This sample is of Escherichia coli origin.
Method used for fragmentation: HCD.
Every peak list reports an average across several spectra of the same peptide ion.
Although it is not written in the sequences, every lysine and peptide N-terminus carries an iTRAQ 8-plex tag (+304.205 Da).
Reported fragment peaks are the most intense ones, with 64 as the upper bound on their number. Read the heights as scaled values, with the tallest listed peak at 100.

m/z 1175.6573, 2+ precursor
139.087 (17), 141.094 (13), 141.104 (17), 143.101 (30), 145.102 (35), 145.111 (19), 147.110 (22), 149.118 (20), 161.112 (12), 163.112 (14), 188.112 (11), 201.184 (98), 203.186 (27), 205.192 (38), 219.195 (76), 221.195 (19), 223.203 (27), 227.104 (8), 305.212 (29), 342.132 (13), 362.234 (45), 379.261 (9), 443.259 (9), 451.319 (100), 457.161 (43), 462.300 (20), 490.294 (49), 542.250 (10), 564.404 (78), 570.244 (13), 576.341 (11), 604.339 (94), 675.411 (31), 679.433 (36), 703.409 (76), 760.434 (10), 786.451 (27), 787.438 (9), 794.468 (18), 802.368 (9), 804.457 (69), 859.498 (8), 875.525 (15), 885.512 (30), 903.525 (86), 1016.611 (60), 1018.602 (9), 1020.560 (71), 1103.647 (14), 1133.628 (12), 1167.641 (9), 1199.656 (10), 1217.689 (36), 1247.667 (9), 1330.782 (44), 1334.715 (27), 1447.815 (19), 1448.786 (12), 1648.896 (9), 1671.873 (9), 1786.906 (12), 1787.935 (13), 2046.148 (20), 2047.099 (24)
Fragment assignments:
  451.319 y1 +K
  564.404 y2 +I
  679.433 y3 +D
  794.468 y4 +D
  1020.560 y6 +PE
  1133.628 y7 +L
  1247.667 y8 +N
  1334.715 y9 +S
  1447.815 y10 +I
  362.234 b1 +G
  490.294 b2 +Q
  604.339 b3 +N
  703.409 b4 +V
  804.457 b5 +T
  903.525 b6 +V
  1016.611 b7 +I
  1103.647 b8 +S
  1217.689 b9 +N
  1330.782 b10 +L
  1671.873 b13 +PED
  1786.906 b14 +D
  786.451 b5-H2O
  787.438 b5-NH3
  885.512 b6-H2O
  1199.656 b9-H2O
  462.300 a2
  576.341 a3
  675.411 a4
  875.525 a6
  227.104 internal PE
  342.132 internal PED
  457.161 internal PEDD
  570.244 internal PEDDI
  305.212 intact tag
  1787.935 b14 isotope
ID: GQNVTVISNLPEDDIK
Certainty: confident
Not ruled out: nothing close
Modified residues: only the fixed ones; Theoretical neutral mass: 2349.3001 Da; Explained intensity: 66%; Backbone bonds with an ion: 14 of 15